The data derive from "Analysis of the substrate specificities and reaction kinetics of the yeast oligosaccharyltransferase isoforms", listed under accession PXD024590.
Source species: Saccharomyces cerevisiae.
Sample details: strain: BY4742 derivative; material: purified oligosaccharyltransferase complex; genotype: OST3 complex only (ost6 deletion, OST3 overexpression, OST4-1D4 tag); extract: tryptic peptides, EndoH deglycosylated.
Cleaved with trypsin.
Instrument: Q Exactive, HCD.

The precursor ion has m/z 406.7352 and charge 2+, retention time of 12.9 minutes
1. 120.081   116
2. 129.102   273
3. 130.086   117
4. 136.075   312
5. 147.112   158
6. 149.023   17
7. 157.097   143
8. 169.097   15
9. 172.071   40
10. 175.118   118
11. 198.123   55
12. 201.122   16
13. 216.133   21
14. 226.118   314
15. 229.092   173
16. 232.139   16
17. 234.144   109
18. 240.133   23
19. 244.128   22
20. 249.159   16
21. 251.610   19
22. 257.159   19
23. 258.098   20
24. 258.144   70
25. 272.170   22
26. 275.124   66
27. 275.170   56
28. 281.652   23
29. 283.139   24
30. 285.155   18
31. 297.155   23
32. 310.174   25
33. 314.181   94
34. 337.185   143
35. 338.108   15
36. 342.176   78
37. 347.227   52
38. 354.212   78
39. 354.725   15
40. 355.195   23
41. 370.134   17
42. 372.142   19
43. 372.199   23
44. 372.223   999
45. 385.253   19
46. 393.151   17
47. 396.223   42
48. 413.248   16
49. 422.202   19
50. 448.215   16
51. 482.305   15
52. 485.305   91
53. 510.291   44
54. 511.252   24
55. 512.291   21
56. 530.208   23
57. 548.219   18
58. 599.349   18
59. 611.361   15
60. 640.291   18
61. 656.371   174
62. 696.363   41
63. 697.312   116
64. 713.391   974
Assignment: VGGNLPQK
Conf.: 0.99
Monoisotopic mass: 811.4552 Da | Mass error: +0.8 ppm | Intensity explained: 68% | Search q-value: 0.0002 | Protein: Tricalbin-3 (TCB3, Q03640)
Peak identities:
y3+: 372.223
y7+: 713.391
internal PQ: 226.118
a2+: 129.102
y6+: 656.371
internal GGN: 229.092
y1+: 147.112
b2+: 157.097
y1-NH3+: 130.086
y4+: 485.305
internal GGNL: 342.176
y3-H2O+: 354.212
y2-NH3+: 258.144
y2+: 275.170
internal PQ-CO: 198.123
y7-NH3+: 696.363
internal GN: 172.071
y3-NH3+: 355.195
y2-H2O+: 257.159
y5+: 599.349
internal GNL: 285.155